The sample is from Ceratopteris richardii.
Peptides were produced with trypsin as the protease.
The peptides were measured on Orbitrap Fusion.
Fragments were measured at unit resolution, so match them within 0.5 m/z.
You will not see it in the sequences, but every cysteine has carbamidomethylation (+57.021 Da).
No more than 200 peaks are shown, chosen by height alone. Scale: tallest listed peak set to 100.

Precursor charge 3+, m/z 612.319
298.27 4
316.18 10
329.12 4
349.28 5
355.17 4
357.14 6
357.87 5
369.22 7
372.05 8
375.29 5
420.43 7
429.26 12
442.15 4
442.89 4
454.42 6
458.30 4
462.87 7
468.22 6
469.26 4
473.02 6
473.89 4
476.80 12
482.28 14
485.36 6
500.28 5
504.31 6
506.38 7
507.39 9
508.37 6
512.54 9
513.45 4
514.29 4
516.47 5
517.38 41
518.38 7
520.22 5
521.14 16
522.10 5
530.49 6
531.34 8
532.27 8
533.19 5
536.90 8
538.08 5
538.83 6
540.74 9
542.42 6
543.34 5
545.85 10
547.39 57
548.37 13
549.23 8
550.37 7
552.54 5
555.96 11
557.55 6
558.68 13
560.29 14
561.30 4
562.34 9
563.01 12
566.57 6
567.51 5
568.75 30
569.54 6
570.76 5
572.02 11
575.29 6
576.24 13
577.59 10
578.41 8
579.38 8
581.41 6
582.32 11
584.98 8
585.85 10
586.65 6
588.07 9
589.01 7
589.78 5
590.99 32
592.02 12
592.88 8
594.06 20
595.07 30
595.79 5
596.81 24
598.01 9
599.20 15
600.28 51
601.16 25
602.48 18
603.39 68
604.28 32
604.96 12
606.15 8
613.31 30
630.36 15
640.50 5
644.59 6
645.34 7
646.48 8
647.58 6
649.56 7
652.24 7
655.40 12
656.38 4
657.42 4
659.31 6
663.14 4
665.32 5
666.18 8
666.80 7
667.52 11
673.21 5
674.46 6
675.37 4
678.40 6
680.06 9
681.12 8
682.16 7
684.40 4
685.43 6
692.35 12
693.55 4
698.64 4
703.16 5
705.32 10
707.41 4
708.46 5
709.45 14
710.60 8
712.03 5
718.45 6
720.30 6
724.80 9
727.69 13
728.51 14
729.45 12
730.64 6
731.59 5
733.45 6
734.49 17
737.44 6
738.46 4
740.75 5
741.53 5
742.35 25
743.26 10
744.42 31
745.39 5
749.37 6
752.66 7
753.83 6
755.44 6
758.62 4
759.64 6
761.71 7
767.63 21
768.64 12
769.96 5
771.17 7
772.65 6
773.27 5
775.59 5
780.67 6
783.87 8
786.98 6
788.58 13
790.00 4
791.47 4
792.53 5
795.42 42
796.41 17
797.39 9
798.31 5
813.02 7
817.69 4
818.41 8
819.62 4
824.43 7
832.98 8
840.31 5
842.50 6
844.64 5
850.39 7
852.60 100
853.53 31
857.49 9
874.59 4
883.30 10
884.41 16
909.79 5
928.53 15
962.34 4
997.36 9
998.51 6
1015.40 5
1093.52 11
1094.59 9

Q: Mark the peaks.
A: 375.29 y3, 476.80 b9++, 504.31 y4, 547.39 y9++, 568.75 b15+++, 584.98 b11++, 590.99 y10++, 655.40 b6, 656.38 b6 isotope, 667.52 y5, 742.35 b7, 743.26 b7 isotope, 788.58 b14++, 852.60 b15++, 883.30 y7, 1093.52 y9, 1094.59 y9 isotope

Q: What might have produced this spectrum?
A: GLKDQISPLSEYEDKL (confident, 99%)

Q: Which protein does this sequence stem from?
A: Tr-type G domain-containing protein (KP509_25G007600, A0A8T2RPT8), residues 828 to 843.